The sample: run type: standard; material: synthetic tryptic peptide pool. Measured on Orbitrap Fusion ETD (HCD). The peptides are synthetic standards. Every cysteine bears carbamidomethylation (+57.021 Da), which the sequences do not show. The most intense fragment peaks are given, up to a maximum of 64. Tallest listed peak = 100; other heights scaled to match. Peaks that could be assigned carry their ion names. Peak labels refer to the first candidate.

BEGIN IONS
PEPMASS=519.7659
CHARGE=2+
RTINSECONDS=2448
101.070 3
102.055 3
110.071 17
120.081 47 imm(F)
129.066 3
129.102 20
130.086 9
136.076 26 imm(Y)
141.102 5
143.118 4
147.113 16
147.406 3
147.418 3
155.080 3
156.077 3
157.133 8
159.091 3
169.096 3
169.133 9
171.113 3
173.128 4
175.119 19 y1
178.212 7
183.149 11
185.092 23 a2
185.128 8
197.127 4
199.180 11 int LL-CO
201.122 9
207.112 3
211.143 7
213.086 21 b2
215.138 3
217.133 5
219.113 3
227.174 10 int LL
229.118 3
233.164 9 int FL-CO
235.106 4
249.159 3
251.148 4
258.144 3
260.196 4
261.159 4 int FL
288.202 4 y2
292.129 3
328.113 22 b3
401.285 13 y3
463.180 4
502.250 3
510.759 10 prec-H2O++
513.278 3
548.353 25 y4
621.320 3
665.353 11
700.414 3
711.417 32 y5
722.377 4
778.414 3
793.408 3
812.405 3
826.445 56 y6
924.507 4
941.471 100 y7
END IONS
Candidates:
1) PDDYFLLR - very strong, 99%
Modifications: none
Formula: C49H71N11O14
Monoisotopic mass: 1037.5182 Da
Matched intensity: 64%
Bond coverage: 7 of 7
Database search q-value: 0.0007
Order not fixed by the main ion series: none